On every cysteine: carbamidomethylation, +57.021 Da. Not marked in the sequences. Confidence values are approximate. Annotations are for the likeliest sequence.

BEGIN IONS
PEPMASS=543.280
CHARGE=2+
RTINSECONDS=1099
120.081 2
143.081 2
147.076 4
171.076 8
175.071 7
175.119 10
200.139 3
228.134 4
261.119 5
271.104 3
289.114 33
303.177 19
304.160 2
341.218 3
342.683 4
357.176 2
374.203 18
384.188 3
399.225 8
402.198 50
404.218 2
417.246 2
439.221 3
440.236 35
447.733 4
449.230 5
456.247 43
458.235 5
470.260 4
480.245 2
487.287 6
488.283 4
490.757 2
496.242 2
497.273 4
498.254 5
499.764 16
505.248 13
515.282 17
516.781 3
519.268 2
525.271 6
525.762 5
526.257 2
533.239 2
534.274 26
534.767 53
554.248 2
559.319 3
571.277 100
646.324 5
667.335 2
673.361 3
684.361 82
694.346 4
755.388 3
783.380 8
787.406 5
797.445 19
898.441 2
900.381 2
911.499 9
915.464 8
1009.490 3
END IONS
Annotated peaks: 175.119 = y1; 303.177 = y2; 440.236 = y3; 571.277 = y4; 684.361 = y5; 342.683 = y5^2+; 797.445 = y6; 399.225 = y6^2+; 456.247 = y7^2+; 499.764 = y8^2+; 175.071 = b2; 289.114 = b3; 402.198 = b4; 515.282 = b5; 646.324 = b6; 783.380 = b7; 554.248 = y4-17; 667.335 = y5-17; 447.733 = y7-17^2+; 490.757 = y8-18^2+; 271.104 = b3-18; 384.188 = b4-18; 497.273 = b5-18; 498.254 = b5-17; 147.076 = a2; 261.119 = a3; 374.203 = a4; 487.287 = a5; 755.388 = a7; 534.274 = parent-18^2+; 534.767 = parent-17^2+; 200.139 = int NL-28; 228.134 = int NL; 341.218 = int NLI
Possible peptides:
  SSNLIMHQR (0.99)
Modified residues: none; Chemical formula: C44H76N16O14S; Calculated mass: 1084.5448 Da; Intensity explained: 84%; Bonds covered: 8 of 8; Order not fixed by the main ion series: none

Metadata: Experimental condition: run type: standard. Fragmentation | HCD. No biological sample was used; the peptides were synthesised.